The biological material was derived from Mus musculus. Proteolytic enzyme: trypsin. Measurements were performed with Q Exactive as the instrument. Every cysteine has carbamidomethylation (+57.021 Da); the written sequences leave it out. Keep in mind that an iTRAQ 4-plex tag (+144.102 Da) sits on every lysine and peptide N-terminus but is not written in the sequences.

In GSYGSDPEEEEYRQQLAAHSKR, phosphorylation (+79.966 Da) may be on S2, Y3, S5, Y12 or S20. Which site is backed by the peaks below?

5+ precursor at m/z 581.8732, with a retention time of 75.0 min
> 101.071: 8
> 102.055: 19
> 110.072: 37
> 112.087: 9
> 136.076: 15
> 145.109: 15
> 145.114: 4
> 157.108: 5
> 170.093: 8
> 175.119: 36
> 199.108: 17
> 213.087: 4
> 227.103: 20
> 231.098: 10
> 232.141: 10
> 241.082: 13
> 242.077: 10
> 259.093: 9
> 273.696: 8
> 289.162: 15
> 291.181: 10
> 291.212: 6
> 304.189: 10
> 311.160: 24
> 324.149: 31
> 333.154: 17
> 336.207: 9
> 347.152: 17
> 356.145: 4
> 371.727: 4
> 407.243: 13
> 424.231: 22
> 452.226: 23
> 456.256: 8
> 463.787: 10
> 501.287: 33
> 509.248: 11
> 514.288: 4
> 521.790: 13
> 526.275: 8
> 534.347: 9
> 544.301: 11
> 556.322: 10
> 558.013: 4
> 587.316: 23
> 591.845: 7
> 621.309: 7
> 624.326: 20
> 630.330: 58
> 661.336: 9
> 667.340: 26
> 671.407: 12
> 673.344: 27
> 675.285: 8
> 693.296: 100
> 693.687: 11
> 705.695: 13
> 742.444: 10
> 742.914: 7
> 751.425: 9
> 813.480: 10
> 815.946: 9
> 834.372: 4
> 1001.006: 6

It sits on S5: GSYGS[Phospho]DPEEEEYRQQLAAHSKR. S5, not Y3, is consistent with b3 at 452.226 and b4 at 509.248. Take b2 at 289.162, b3 at 452.226 and b4 at 509.248: this evidence fits S5 and not S2. The observation of y11+++ at 501.287, y14+++ at 630.330 and y15+++ at 673.344 is consistent with S5 and inconsistent with Y12.

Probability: 98%
Matched peaks:
101.071 → imm Q
102.055 → imm E
110.072 → imm H
112.087 → imm R-NH3
136.076 → imm Y
145.109 → intact tag
157.108 → y1-H2O
175.119 → y1
199.108 → internal PE-CO
213.087 → internal DP
227.103 → internal PE
231.098 → internal EE-CO
241.082 → internal EE-H2O
259.093 → internal EE
289.162 → b2
336.207 → y4++
356.145 → internal PEE
371.727 → y5++
407.243 → y6++
424.231 → a3
452.226 → b3
463.787 → y7++
501.287 → y11+++
509.248 → b4
534.347 → y3
544.301 → y12+++
587.316 → y13+++
591.845 → y9++
630.330 → y14+++
671.407 → y4
673.344 → y15+++
693.296 → b6-H3PO4
705.695 → y16+++
742.444 → y5
742.914 → y11-NH3++
751.425 → y11++
813.480 → y6
815.946 → y12++
1001.006 → y15-NH3++